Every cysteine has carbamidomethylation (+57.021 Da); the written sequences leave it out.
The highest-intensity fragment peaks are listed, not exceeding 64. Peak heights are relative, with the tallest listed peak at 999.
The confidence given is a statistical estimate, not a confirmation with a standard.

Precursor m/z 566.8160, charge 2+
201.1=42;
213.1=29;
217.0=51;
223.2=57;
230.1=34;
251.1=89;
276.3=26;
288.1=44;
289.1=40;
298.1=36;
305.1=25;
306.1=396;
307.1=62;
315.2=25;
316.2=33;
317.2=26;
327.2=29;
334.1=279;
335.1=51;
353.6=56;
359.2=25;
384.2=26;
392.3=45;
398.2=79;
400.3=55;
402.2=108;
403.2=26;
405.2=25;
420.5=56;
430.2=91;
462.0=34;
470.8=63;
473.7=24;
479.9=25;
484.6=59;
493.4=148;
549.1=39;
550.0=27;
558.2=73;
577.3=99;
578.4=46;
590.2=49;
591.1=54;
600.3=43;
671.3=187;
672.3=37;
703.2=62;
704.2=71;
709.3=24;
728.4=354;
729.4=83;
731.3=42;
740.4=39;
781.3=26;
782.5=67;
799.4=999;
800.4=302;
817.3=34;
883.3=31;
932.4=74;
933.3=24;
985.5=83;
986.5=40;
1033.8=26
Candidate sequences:
- FWAGLRPGTK, probability 0.99
PTMs: none | Elemental formula: C54H81N15O12 | Theoretical neutral mass: 1131.6189 Da | Precursor error: -1.3 ppm | Explained intensity: 60% | From protein: Glycine oxidase (thiO, O31616) | Position in protein: 297-306 | Protein's organism: Bacillus subtilis | Observed mass: 1131.617 Da | Stretches of unproven order: L5-R6, G8-T9
Explained peaks: y(2)-H2O (230.1), y(3) (305.1), a(2) (306.1), b(2) (334.1), y(4)-H2O (384.2), y(4) (402.2), y(4) M+1 (403.2), b(3) (405.2), y(9)++ (493.4), y(6) (671.3), y(6) M+1 (672.3), y(7) (728.4), y(7) M+1 (729.4), b(6) (731.3), y(8)-H2O (781.3), y(8) (799.4), y(8) M+1 (800.4), y(9) (985.5), b(9) (986.5)

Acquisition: Sample organism: Bacillus subtilis subsp. subtilis NCIB 3610 = ATCC 6051 = DSM 10. Digestion: trypsin. Fragmentation | HCD. Fragment tolerance: 0.5 m/z.